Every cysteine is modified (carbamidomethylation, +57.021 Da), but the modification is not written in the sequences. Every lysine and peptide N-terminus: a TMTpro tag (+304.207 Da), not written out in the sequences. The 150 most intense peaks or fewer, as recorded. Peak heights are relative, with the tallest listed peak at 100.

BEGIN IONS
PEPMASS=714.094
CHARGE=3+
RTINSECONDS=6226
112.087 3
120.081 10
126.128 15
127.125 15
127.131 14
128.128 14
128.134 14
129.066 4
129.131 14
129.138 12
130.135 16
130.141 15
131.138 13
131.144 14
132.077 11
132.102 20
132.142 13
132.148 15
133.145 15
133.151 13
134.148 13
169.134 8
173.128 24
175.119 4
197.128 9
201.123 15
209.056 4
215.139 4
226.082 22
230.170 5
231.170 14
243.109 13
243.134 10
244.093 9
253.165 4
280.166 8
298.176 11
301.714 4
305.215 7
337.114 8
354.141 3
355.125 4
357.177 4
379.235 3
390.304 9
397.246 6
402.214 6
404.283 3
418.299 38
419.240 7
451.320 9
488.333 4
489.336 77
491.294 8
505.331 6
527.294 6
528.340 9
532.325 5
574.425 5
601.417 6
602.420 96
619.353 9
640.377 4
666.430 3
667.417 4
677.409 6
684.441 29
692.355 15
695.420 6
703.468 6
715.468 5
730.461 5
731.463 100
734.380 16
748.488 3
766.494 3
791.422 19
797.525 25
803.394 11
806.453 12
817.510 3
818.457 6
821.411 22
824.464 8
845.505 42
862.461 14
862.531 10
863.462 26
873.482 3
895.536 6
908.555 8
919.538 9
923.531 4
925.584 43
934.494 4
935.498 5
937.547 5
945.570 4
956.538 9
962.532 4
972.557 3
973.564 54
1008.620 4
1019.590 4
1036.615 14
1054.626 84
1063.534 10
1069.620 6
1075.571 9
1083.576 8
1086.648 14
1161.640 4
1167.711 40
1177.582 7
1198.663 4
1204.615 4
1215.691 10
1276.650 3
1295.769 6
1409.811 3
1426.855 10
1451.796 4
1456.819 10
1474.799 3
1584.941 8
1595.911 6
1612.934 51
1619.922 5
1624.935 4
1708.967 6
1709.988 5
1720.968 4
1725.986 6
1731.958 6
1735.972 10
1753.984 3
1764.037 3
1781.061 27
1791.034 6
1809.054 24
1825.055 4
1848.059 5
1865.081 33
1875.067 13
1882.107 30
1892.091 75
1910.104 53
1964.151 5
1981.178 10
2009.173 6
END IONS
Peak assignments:
112.09: imm(R-NH3)
126.13: tag reporter
127.13: tag reporter
127.13: tag reporter
128.13: tag reporter
128.13: tag reporter
129.13: tag reporter
129.14: tag reporter
130.14: tag reporter
130.14: tag reporter
131.14: tag reporter
131.14: tag reporter
132.14: tag reporter
132.15: tag reporter
133.15: tag reporter
133.15: tag reporter
134.15: tag reporter
169.13: internal PV-CO
173.13: internal VT-CO
197.13: internal PV
201.12: internal VT
215.14: internal LE-CO
226.08: internal EN-H2O
231.17: y2
243.11: internal NQ
243.13: internal LE
244.09: internal EN
280.17: internal PVT-H2O
298.18: internal PVT
305.22: tag ion
357.18: internal LEN
390.30: a1
397.25: internal PVTV
418.30: b1
489.34: b2
527.29: internal EQLR
528.34: y5
574.43: a3
602.42: b3
666.43: y6-H2O
667.42: y6-NH3
684.44: y6
703.47: a4
731.46: b4
797.53: y7
817.51: a5
845.51: b5
908.56: y8-NH3
925.58: y8
945.57: a6
956.54: b6-NH3
973.56: b6
1036.62: y9-H2O
1054.63: y9
1069.62: b7-NH3
1086.65: b7
1167.71: y10
1198.66: b8-NH3
1215.69: b8
1295.77: y11
1409.81: y12
1584.94: a11
1595.91: b11-NH3
1612.93: b11
1781.06: a13
1791.03: b13-H2O
1809.05: b13
1882.11: a14
1892.09: b14-H2O
1910.10: b14
1981.18: a15
2009.17: b15
Top candidate: IALENQLEQLRPVTVL
Probability correct: 0.99
Molecular formula: C90[13C]7H167N23[15N]2O28; Calculated monoisotopic mass: 2139.2588 Da; Intensity explained: 72%; From protein: Similar to RalBP1 associated Eps domain containing protein 2 (RalBP1-interacting protein 2) (Predicted) (Reps2, A6K2P2); Precursor neutral mass: 2139.260 Da

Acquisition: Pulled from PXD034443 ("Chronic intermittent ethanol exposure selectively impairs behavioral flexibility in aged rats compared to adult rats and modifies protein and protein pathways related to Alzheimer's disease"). Organism of origin: Rattus norvegicus. Sample details: material: hippocampus; time: young adult (8 weeks old at start); tmt mix: ethanol gavage and water gavage rats; fraction: 7. The proteins were cleaved with trypsin. The measurements were made on Q Exactive HF.